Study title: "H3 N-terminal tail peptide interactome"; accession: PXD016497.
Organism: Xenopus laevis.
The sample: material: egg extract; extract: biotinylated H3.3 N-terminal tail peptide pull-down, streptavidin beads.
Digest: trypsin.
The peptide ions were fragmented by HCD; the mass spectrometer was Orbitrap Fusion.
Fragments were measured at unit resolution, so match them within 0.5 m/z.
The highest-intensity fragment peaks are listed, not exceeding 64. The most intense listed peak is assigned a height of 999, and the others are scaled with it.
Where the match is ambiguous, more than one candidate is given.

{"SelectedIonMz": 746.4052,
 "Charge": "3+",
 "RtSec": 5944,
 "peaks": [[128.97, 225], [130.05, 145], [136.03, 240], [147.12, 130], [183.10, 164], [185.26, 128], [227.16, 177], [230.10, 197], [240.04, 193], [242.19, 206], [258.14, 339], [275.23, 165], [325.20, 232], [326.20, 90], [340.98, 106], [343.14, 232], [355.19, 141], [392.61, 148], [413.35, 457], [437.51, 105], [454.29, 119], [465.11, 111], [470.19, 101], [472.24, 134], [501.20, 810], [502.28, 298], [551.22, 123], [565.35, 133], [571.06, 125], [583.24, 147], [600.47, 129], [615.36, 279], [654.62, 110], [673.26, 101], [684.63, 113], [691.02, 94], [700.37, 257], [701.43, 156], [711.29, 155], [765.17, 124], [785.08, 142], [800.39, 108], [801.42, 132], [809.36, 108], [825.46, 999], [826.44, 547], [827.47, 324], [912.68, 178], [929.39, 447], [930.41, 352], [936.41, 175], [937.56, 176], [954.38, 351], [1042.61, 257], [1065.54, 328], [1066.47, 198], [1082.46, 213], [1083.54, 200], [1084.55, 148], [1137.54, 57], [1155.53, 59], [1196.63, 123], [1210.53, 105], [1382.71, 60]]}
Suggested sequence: LSGLTEVTQLLQEPLNPEQK (confidence 99%)
PTMs: none
Formula: C98H165N25O34
Error: -0.6 ppm
Explained intensity: 58%
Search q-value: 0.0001
Species: Xenopus laevis
Observed mass: 2236.194 Da
Residues the ladder does not order: L1-G3, L4-T5, E6-V7, P14-L15, P17-E18
Annotated peaks: 825.46 (y7) | 501.20 (y4) | 826.44 (y7 M+1) | 413.35 (y7^2+) | 929.39 (b9) | 954.38 (y8) | 258.14 (b3) | 1065.54 (y9-NH3) | 502.28 (y4 M+1) | 615.36 (y5) | 700.37 (b7) | 1042.61 (b10) | 1082.46 (y9) | 1066.47 (y9-NH3 M+1) | 230.10 (a3) | 240.04 (b3-H2O) | 936.41 (y8-H2O) | 275.23 (y2) | 183.10 (b2-H2O) | 711.29 (y6-NH3) | 583.24 (b6-H2O) | 472.24 (b5) | 801.42 (b8) | 147.12 (y1) | 454.29 (b5-H2O) | 1155.53 (b11) | 1137.54 (b11-H2O)